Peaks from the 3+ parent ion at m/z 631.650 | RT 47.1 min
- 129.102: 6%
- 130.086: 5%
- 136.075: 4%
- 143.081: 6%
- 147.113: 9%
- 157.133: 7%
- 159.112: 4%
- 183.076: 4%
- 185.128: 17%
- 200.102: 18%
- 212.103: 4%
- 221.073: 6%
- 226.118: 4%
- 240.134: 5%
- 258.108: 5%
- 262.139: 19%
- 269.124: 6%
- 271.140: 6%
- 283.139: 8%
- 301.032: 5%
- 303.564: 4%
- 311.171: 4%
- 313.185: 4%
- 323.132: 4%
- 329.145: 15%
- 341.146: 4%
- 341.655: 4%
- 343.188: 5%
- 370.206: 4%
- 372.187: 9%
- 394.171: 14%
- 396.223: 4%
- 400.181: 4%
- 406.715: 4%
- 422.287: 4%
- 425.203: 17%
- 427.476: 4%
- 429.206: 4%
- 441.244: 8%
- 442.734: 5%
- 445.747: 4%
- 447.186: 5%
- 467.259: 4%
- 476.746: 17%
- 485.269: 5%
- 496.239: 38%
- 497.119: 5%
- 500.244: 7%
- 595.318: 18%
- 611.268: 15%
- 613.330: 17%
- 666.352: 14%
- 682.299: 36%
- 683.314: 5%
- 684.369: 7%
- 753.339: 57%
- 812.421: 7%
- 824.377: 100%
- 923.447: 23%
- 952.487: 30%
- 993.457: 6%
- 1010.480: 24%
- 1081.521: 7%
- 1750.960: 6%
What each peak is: {"824.377": "y8", "753.339": "y7", "496.239": "y4", "682.299": "y6", "952.487": "b11-H2O", "1010.480": "y10", "923.447": "y9", "262.139": "y2", "200.102": "int. AQ", "595.318": "b7-H2O", "425.203": "y3", "185.128": "b2", "613.330": "b7", "611.268": "y5", "329.145": "int. AAAD", "666.352": "b8-H2O", "372.187": "int. TAAQ", "147.113": "y1", "441.244": "b5", "684.369": "b8", "1081.521": "y11", "812.421": "b9", "157.133": "a2", "271.140": "int. AAQ", "129.102": "y1-H2O", "993.457": "y10-NH3", "143.081": "int. AA", "130.086": "y1-NH3", "258.108": "int. AAD", "136.075": "imm(Y)", "370.206": "b4", "341.655": "y6^2", "313.185": "b3"}
Peptide call: LAQGATAAQASVAAADAYDK
Assignment confidence: 99%
Lower-ranked matches: n/a
Elemental formula: C80H129N23O30 | Monoisotopic mass: 1891.9276 Da | Intensity explained: 78% | Bonds covered: 17 of 19 | Protein's organism: Candidatus Thiodictyon | Measured neutral mass: 1891.928 Da | Residues the ladder does not order: L1-A2, T6-A7

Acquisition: Biological source: Candidatus Thiodictyon syntrophicum str. Cad16. Experimental condition: strain: Cad16T; genome: GCA_002813775.1; material: cells from in situ dialysis bag culture; medium: autotrophic Pfennig's medium II; setting: Lake Cadagno chemocline, in situ. Peptides were generated by digestion with trypsin. Fragment spectra were generated by HCD and measured on Q Exactive.